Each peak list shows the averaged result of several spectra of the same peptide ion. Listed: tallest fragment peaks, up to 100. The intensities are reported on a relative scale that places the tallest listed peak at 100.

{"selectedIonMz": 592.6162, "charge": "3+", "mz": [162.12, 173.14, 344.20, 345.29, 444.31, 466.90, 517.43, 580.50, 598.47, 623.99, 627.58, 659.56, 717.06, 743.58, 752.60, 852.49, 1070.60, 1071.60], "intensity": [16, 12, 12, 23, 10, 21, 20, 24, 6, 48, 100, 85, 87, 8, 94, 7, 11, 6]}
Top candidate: SGQADASLNPDM[Oxidation]ELRR
Estimated probability: 90%
Could also be: none in contention
Modifications: oxidation on M12
Theoretical neutral mass: 1774.8268 Da
Peak annotations:
ion	m/z
b4+	344.20
y3+	444.31
y7++	466.90
y9++	580.50
y10++	623.99
y11++	659.56
y12++	717.06
y13-H2O++	743.58
y13++	752.60

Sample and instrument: The material is from Zea mays. Fragmentation was done with HCD. Fragments were measured at unit resolution, so match them within 0.5 m/z.